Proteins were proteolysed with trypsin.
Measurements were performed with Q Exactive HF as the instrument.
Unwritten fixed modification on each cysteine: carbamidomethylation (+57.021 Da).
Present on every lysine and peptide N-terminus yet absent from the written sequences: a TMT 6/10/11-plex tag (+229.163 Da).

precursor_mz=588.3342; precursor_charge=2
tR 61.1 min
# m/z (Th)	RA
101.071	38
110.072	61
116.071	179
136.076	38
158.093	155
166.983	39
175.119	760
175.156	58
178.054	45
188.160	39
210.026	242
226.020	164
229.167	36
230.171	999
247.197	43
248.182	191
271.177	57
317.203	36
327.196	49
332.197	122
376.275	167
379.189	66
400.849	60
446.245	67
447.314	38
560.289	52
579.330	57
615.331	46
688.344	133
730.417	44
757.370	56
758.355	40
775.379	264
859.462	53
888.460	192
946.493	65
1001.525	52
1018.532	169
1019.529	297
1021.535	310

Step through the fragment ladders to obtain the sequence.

From precursor m/z 588.3342 and charge 2+, the neutral mass comes to 1174.654 Da.

y-ion ladder, read starting at the C-terminus, from H2O plus a proton (19.018):
y1 175.119: +156.101 = R
y 730.417: +555.298 = residues left unassigned
y 859.462: +129.045 = E
How far from the last y ion to MH+? 316.20 = S with the terminal +229.16

b series from the N-terminal end, starting value H+ (1.007):
b1 317.203: +316.196 = S with the terminal +229.16
b2 446.245: +129.042 = E
b3 560.289: +114.044 = N
b4 688.344: +128.055 = Q
b5 775.379: +87.035 = S
b6 888.460: +113.081 = L/I
Final b -> MH+ less water: 269.19 = a gap (could be L/I + R, in either order)

Across the two ladders, b 888.460 to the complement of y 175.119: 113.09 = L/I

Answer: the peptide is SENQSLLR, with calculated mass 1174.651 Da. Caveat: nothing in these steps tells L from I.

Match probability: 99%
Explained peaks:
imm Q: 101.071
y1-NH3: 158.093
y1: 175.119
cleaved tag: 230.171
y2-NH3: 271.177
b1: 317.203
b2: 446.245
b3: 560.289
prec-H2O^2+: 579.330
b4: 688.344
y6: 730.417
b5-H2O: 757.370
b5-NH3: 758.355
b5: 775.379
y7: 859.462
b6: 888.460